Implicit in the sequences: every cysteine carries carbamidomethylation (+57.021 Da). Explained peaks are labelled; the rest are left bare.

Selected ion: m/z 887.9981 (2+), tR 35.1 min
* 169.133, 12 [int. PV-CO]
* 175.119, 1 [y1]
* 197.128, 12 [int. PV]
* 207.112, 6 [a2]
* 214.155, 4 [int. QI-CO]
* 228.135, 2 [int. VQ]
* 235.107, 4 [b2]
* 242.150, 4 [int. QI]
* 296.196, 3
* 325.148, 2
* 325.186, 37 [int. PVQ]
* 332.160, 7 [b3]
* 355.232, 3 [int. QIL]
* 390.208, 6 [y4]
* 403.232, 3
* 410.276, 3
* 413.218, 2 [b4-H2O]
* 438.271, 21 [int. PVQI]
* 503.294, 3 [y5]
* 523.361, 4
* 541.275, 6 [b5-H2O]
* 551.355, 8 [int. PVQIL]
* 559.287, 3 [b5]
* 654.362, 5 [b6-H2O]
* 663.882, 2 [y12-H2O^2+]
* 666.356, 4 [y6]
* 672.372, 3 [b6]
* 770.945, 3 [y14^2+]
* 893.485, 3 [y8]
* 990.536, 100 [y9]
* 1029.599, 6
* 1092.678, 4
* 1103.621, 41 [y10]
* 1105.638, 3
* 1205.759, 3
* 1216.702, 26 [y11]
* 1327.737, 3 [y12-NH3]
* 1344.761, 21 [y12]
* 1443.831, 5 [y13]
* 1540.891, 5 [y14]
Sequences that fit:
1. SFPVQILPNLYLGSAR	99%
Precursor mass error: +2.2 ppm
Matched intensity: 92%
Protein match: Dual specificity protein phosphatase 9 (DUSP9, Q99956)
Location: 202-217
Organism: Homo sapiens
Precursor neutral mass: 1773.982 Da
Residues the ladder does not order: S1-F2, N9-L10, G13-A15

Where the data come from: The sample derives from Homo sapiens. Sample details: run type: fraction series; strain: Hep3B; material: cells; health: hepatocellular carcinoma; method: Q Exactive, data-dependent LC-MS/MS; fraction: fraction 21. The spectra were recorded with HCD fragmentation.